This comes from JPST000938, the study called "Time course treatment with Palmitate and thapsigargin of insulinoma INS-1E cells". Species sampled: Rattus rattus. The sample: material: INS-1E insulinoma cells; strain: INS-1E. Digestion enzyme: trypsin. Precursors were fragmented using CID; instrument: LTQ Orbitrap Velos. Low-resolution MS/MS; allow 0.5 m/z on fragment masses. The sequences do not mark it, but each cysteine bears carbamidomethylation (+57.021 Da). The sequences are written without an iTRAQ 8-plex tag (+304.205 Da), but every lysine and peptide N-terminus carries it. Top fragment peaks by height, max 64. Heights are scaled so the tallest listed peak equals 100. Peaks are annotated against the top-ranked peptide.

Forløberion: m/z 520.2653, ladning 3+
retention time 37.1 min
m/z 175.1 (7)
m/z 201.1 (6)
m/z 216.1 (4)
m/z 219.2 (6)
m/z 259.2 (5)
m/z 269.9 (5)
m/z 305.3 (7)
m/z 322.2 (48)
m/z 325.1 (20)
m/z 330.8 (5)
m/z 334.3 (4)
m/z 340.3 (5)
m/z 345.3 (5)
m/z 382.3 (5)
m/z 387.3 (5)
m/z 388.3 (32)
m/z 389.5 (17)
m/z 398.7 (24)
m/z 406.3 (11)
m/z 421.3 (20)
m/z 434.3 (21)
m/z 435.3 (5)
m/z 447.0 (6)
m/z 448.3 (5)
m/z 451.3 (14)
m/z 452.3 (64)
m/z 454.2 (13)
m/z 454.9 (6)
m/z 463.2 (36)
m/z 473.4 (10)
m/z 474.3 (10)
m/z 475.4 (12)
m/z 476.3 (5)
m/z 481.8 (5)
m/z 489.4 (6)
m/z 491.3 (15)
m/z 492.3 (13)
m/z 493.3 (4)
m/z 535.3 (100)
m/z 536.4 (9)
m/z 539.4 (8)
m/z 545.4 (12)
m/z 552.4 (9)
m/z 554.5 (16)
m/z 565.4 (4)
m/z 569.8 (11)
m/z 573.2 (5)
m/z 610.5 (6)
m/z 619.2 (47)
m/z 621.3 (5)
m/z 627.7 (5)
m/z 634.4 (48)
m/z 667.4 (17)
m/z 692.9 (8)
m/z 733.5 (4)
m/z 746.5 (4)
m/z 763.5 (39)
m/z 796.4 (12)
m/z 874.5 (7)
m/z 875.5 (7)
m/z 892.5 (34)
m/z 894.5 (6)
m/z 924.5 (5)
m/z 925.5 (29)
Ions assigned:
- y1 +R, 175.1
- y2 +F, 322.2
- y3 +V, 421.3
- y4 +N, 535.3
- y5 +V, 634.4
- y6 +E, 763.5
- y6^2, 382.3
- y7 +E, 892.5
- y7^2, 447.0
- y9^2 +SQ, 554.5
- b1 +M[+15.9949], 452.3
- b2 +S, 539.4
- b3 +Q, 667.4
- b4 +E, 796.4
- b4^2, 398.7
- b5 +E, 925.5
- b5^2, 463.2
- b7^2 +VN, 569.8
- b8^2 +V, 619.2
- b9^2 +F, 692.9
- y2-NH3, 305.3
- y7-H2O, 874.5
- y7-NH3, 875.5
- y9-H2O^2, 545.4
- b5-H2O^2, 454.2
- y4 13C, 536.4
Matches: {"M[+15.9949]SQEEVNVFR": "high, 99%"}
Chemical formula: C59[13C]7H107N18[15N]O22S
Theoretical neutral mass: 1557.7764 Da
Precursor error: -1.5 ppm
Intensity explained: 67%
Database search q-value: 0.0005
Source protein: Probable ATP-dependent RNA helicase DDX46 (Ddx46, Q62780)
Position in protein: 345-354
Observed mass: 1557.774 Da
Residues whose order the peaks leave open: none